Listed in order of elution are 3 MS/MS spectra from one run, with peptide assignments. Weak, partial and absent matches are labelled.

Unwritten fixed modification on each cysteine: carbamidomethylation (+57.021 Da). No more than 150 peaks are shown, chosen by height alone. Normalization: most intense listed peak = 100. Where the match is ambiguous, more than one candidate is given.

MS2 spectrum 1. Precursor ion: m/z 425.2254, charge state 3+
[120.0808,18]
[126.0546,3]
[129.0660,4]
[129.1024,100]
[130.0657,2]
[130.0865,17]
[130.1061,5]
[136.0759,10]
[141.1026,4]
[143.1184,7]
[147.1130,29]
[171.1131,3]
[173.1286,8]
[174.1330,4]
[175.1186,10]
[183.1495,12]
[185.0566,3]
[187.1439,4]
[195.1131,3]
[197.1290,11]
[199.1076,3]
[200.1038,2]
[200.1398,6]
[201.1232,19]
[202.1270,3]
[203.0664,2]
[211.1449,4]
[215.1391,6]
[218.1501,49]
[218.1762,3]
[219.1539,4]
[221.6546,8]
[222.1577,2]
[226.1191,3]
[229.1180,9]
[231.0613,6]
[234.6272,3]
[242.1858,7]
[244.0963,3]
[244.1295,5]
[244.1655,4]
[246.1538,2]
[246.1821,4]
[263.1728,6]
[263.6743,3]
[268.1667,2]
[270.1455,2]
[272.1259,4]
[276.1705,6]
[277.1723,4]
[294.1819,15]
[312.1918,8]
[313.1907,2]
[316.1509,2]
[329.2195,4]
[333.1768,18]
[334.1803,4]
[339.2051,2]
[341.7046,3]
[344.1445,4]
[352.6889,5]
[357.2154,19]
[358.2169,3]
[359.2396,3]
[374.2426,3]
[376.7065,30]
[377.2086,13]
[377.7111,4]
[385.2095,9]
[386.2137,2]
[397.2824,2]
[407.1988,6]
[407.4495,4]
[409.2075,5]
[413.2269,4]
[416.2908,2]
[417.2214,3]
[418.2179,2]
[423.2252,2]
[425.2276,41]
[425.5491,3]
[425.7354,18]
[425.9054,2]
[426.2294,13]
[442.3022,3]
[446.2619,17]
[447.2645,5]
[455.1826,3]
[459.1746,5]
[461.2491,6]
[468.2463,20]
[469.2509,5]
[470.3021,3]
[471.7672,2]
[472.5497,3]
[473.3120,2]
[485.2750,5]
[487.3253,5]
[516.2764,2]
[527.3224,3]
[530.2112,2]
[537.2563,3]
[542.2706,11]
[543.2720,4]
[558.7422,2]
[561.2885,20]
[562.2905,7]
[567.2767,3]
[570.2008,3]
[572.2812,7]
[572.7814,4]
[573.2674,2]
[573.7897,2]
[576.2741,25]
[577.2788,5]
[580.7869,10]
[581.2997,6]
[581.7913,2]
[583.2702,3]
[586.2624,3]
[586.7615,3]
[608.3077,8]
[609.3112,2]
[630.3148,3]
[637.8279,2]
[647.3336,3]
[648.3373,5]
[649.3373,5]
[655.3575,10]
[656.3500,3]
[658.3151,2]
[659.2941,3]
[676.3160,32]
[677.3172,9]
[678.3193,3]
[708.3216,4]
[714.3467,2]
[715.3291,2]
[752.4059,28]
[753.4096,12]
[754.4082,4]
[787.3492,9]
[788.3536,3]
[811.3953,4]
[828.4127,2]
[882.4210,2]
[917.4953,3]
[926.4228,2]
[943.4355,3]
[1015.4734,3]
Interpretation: LKDLQN[+0.9840]DLDAK
How sure: near certain
Alternatives: -
Taxon: Dicentrarchus labrax
Precursor neutral mass: 1272.654 Da
What each peak is: [(147.1130, "y1"), (218.1501, "y2"), (333.1768, "y3"), (446.2619, "y4"), (561.2885, "y5"), (676.3160, "y6"), (242.1858, "b2"), (357.2154, "b3"), (470.3021, "b4"), (828.4127, "b7"), (129.1024, "y1-H2O"), (130.0865, "y1-NH3"), (200.1398, "y2-H2O"), (201.1232, "y2-NH3"), (316.1509, "y3-NH3"), (659.2941, "y6-NH3"), (787.3492, "y7-NH3"), (572.2812, "y10-NH3^2"), (339.2051, "b3-H2O"), (329.2195, "a3"), (442.3022, "a4"), (425.2276, "precursor^3"), (344.1445, "N[+0.9840]DL internal"), (459.1746, "N[+0.9840]DLD internal"), (485.2750, "KDLQ internal"), (130.1061, "y1-H2O isotope"), (202.1270, "y2-NH3 isotope"), (219.1539, "y2 isotope"), (334.1803, "y3 isotope"), (358.2169, "b3 isotope"), (447.2645, "y4 isotope"), (562.2905, "y5 isotope"), (572.7814, "y10-NH3^2 isotope"), (677.3172, "y6 isotope"), (678.3193, "y6 2nd isotope"), (788.3536, "y7-NH3 isotope")]

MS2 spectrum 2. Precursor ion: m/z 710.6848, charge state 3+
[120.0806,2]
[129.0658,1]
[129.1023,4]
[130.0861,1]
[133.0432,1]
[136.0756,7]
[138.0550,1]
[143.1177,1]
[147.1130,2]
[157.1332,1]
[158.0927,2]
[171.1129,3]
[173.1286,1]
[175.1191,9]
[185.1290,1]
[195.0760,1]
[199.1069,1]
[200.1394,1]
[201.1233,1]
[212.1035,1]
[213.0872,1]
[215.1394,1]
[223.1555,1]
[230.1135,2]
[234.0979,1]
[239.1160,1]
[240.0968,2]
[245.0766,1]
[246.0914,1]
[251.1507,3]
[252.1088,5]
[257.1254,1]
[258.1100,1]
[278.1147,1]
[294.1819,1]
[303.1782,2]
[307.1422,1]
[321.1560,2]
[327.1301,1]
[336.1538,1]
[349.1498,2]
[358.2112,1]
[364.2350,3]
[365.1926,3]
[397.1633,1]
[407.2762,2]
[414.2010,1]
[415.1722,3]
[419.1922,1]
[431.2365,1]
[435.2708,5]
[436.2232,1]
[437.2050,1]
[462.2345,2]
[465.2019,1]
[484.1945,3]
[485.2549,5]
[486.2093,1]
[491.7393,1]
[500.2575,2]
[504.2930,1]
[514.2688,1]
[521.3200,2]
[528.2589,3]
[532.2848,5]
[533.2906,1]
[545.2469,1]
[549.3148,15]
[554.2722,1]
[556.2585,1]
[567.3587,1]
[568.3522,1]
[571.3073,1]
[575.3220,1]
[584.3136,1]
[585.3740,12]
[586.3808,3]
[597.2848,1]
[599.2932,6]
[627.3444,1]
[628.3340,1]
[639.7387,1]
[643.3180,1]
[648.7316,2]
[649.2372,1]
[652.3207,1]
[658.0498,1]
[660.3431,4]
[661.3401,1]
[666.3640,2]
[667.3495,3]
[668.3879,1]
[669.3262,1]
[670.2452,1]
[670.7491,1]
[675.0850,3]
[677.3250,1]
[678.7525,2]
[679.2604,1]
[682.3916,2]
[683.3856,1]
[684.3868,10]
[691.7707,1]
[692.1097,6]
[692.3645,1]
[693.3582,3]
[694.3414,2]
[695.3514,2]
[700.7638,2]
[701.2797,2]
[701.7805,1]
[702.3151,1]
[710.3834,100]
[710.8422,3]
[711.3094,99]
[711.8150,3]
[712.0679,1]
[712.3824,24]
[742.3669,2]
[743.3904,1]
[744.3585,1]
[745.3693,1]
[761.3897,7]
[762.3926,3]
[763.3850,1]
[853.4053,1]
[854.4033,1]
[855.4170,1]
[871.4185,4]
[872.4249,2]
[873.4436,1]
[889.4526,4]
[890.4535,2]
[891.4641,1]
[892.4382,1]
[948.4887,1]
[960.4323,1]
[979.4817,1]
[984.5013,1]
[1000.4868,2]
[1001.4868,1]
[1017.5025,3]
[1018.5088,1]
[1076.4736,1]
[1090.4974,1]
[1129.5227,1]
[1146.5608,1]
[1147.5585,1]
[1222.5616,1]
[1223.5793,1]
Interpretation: VATQNIN[+0.9840]ELEQQTQTQQR
How sure: likely
Alternatives: VATQN[+0.9840]INELEQQTQTQQR - long shot; VATQ[+0.9840]NINELEQQTQTQQR - long shot
Taxon: Dicentrarchus labrax
Precursor neutral mass: 2129.033 Da
What each peak is (first sequence): [(175.1191, "y1"), (303.1782, "y2"), (431.2365, "y3"), (532.2848, "y4"), (660.3431, "y5"), (761.3897, "y6"), (889.4526, "y7"), (1017.5025, "y8"), (1146.5608, "y9"), (171.1129, "b2"), (627.3444, "b6"), (742.3669, "b7"), (871.4185, "b8"), (984.5013, "b9"), (158.0927, "y1-NH3"), (643.3180, "y5-NH3"), (744.3585, "y6-NH3"), (436.2232, "y7-H2O^2"), (1000.4868, "y8-NH3"), (500.2575, "y8-H2O^2"), (1129.5227, "y9-NH3"), (853.4053, "b8-H2O"), (143.1177, "a2"), (533.2906, "y4 isotope"), (762.3926, "y6 isotope"), (854.4033, "b8-H2O isotope"), (872.4249, "b8 isotope"), (890.4535, "y7 isotope"), (891.4641, "y7 2nd isotope"), (1001.4868, "y8-NH3 isotope"), (1018.5088, "y8 isotope"), (1147.5585, "y9 isotope")]

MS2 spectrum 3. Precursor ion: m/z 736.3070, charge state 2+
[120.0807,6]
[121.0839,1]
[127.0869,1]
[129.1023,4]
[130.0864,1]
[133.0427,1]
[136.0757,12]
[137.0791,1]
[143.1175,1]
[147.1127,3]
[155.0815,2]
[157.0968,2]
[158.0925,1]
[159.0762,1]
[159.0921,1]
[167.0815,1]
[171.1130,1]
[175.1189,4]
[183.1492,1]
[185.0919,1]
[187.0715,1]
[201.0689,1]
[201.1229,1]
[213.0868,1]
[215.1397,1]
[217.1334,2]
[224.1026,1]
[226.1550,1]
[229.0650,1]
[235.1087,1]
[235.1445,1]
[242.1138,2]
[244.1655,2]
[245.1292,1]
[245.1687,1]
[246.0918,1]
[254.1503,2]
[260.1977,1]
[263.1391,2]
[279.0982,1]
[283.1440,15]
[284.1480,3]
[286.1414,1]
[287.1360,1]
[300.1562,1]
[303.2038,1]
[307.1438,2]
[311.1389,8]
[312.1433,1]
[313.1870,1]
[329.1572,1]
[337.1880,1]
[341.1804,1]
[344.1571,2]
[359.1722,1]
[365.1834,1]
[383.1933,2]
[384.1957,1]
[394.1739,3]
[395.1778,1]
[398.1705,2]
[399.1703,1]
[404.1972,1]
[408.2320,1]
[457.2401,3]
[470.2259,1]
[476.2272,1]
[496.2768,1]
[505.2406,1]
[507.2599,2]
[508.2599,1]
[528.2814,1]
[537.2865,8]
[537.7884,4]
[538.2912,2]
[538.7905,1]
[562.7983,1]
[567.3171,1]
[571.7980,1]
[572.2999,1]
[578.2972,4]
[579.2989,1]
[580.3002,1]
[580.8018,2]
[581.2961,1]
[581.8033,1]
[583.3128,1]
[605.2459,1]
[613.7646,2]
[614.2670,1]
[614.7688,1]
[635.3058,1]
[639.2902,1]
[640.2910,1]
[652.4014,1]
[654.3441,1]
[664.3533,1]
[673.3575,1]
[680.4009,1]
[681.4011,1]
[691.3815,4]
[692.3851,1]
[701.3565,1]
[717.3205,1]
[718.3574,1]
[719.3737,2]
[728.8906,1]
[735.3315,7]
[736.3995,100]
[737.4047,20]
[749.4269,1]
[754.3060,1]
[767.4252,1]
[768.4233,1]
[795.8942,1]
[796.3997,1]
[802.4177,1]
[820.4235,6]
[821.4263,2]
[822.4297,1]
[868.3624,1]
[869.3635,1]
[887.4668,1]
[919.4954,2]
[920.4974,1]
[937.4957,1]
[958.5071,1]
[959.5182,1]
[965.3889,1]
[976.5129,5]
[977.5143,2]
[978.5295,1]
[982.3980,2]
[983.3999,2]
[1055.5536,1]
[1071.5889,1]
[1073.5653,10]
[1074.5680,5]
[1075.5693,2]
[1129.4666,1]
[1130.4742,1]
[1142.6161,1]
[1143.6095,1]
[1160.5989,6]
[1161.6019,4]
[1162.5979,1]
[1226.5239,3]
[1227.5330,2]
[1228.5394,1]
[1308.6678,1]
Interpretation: MNPFNNDYFN[-17.0265]GR
How sure: likely
Alternatives: -
Precursor neutral mass: 1470.599 Da
What each peak is: [(175.1189, "y1"), (329.1572, "y3"), (476.2272, "y4"), (639.2902, "y5"), (754.3060, "y6"), (868.3624, "y7"), (982.3980, "y8"), (1129.4666, "y9"), (1226.5239, "y10"), (613.7646, "y10^2"), (246.0918, "b2"), (158.0925, "y1-NH3"), (965.3889, "y8-NH3"), (605.2459, "y10-NH3^2"), (229.0650, "b2-NH3"), (120.0807, "immonium F"), (136.0757, "immonium Y"), (121.0839, "immonium F isotope"), (137.0791, "immonium Y isotope"), (614.2670, "y10^2 isotope"), (614.7688, "y10^2 2nd isotope"), (640.2910, "y5 isotope"), (869.3635, "y7 isotope"), (983.3999, "y8 isotope"), (1130.4742, "y9 isotope"), (1227.5330, "y10 isotope"), (1228.5394, "y10 2nd isotope")]

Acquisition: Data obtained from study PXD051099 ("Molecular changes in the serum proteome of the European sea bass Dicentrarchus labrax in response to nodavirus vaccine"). Species: Dicentrarchus labrax. Sample details: material: blood serum. Proteolytic enzyme: trypsin. Measurements were performed with Orbitrap Exploris 480 as the instrument.